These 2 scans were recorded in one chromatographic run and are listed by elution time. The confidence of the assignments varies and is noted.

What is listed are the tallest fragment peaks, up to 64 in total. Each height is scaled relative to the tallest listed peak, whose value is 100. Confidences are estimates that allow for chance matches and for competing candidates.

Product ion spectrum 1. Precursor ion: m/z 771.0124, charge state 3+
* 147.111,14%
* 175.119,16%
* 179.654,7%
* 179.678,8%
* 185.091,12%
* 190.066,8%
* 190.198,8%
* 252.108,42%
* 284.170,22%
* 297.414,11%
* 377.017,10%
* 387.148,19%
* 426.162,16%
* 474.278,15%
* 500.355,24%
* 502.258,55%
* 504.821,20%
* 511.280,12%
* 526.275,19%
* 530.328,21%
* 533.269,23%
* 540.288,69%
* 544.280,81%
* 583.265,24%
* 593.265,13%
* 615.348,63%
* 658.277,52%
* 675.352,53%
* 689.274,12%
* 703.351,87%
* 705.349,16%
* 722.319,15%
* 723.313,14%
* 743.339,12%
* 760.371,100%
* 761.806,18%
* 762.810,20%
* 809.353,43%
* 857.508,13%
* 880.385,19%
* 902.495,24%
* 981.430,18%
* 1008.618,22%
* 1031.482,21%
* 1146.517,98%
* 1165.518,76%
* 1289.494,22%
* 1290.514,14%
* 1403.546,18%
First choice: RTGGPAYGPSSDPSTASETESEK - good
Explained peaks:
147.111 y1
185.091 PS internal
387.148 PSSD internal
540.288 b6
583.265 y11^2
675.352 a7
703.351 b7
722.319 y6
743.339 b8-NH3
760.371 b8
809.353 y7
880.385 y8
981.430 y9
1031.482 b11
1146.517 b12
1165.518 y11

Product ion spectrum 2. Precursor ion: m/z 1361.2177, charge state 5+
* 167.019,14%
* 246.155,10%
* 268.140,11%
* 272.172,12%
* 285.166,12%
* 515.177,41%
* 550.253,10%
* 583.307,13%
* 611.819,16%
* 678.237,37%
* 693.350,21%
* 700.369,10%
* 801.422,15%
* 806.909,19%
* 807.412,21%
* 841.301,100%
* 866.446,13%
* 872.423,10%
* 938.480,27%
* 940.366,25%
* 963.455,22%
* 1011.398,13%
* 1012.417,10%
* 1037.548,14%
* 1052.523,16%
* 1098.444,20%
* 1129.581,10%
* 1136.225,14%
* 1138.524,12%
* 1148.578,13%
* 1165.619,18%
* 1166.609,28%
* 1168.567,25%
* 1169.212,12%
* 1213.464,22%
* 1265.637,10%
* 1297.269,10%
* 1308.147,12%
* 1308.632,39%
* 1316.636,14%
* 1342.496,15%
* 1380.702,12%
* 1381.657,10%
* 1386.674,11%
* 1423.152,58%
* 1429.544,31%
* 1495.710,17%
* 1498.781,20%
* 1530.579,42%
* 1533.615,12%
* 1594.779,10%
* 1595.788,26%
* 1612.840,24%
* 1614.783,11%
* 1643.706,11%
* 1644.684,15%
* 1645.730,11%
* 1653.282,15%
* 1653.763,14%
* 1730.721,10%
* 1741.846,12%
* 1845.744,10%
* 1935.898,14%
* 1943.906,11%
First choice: no peptide assigned

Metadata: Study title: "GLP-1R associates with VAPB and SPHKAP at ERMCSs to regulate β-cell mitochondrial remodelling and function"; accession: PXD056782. The sample under study is from Rattus norvegicus. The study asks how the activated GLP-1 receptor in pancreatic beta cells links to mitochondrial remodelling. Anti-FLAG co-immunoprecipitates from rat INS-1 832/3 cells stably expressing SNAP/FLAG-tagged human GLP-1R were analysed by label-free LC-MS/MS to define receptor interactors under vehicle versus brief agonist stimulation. Conditions of this sample: material: beta cell line (insulinoma cells); extract: anti-FLAG co-immunoprecipitate, on-bead tryptic digest. For digestion, trypsin was used. Instrument: Q Exactive (fragmentation by HCD).